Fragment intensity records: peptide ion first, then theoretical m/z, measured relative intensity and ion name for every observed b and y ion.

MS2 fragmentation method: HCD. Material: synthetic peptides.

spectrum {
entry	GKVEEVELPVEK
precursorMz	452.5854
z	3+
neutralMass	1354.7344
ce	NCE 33
  peak_mz   rel_int assignment
-----------------------------
  771.388        22        b7
  714.403        16        y6
  642.346        10        b6
  585.361        20        y5
  543.277        26        b5
  472.277       100        y4
  414.235        11        b4
  375.224        14        y3
  285.192         8        b3
  276.155        28        y2
  236.642        28    y4(2+)
  186.124        20        b2
  147.113        36        y1
}

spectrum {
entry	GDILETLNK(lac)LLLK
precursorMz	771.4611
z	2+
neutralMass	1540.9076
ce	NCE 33
  peak_mz   rel_int assignment
-----------------------------
 1256.782        26       y10
 1143.698        78        y9
 1014.656        75        y8
  913.608        37        y7
  800.524        50        y6
  686.481        18        y5
  486.365        28        y4
  399.224        16        b4
  373.281        31        y3
  286.140       100        b3
  260.197        26        y2
  173.056        11        b2
  147.113        38        y1
}

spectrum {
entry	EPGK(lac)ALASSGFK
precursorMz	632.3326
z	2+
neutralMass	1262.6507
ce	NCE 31
  peak_mz   rel_int assignment
-----------------------------
 1037.563        22       y10
  970.484         1       b10
  913.463         1        b9
  780.425       100        y8
  709.388        58        y7
  596.304        65        y6
  567.811        27   y11(2+)
  559.280         1   b11(2+)
  555.277         2        b5
  525.267        39        y5
  519.285         8   y10(2+)
  484.240         4        b4
  457.235         1    b9(2+)
  438.235        35        y4
  355.198        11    y7(2+)
  351.203        13        y3
  294.181        13        y2
  227.103        13        b2
  147.113        37        y1
}

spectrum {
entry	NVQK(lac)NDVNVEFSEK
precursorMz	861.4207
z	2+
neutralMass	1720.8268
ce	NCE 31
  peak_mz   rel_int assignment
-----------------------------
 1508.723        10       y12
 1380.664        50       y11
 1180.548       100       y10
 1083.543         4        b9
 1066.505        49        y9
  951.478        40        y8
  870.432         7        b7
  852.410        87        y7
  804.399         3   y13(2+)
  771.363         7        b6
  754.865         6   y12(2+)
  738.367        50        y6
  690.836         6   y11(2+)
  656.336         1        b5
  639.298        89        y5
  542.293        56        b4
  510.256        90        y4
  476.243         1    y8(2+)
  435.719         2    b7(2+)
  363.187        59        y3
  342.177        79        b3
  276.155        11        y2
  214.119        80        b2
  147.113        45        y1
}

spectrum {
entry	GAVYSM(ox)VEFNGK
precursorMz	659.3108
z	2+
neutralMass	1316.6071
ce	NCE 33
  peak_mz   rel_int assignment
-----------------------------
 1090.487         8        y9
  927.424        14        y8
  853.376        23        b8
  840.392         7        y7
  595.282         8   y10(2+)
  594.288         9        y5
  465.246        10        y4
  464.216        14    y8(2+)
  391.198        16        b4
  318.177         9        y3
  228.134        45        b3
  204.134        11        y2
  147.113       100        y1
  129.066         5        b2
}

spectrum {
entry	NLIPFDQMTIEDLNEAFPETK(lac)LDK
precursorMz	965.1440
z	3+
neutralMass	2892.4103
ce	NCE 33
  peak_mz   rel_int assignment
-----------------------------
 1934.959         1       y16
 1833.912         1       y15
 1720.828         3       y14
 1591.785         2       y13
 1530.751         1       b13
 1476.758         2       y12
 1417.667         4       b12
 1363.674         8       y11
 1302.640         1       b11
 1249.631         8       y10
 1173.597         1       b10
 1120.589        23        y9
 1060.513         2        b9
 1049.551        36        y8
  959.466         2        b8
  902.483       100        y7
  828.425         2        b7
  805.430         5        y6
  700.366         1        b6
  676.388        16        y5
  585.340         1        b5
  575.340         8        y4
  525.279         3    y8(2+)
  451.745        16    y7(2+)
  438.271         1        b4
  375.224         7        y3
  341.218        50        b3
  262.140         6        y2
  228.134        58        b2
  147.113         3        y1
}

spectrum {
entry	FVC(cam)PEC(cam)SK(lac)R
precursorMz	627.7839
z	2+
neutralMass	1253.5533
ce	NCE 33
  peak_mz   rel_int assignment
-----------------------------
  622.298        12        y4
  462.267        27        y3
  375.235        38        y2
  311.652        13    y4(2+)
  247.144        66        b2
  175.119       100        y1
}

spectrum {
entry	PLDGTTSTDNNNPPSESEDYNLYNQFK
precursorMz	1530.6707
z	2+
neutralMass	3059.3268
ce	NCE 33
  peak_mz   rel_int assignment
-----------------------------
 1830.818        91       y15
 1230.523        71       b12
 1204.563        33        y9
 1116.480        44       b11
 1089.536        71        y8
  926.473        60        y7
  888.395        51        b9
  699.346        99        y5
  536.283        61        y4
  326.171       100        b3
  294.181        34        y2
  211.144        27        b2
}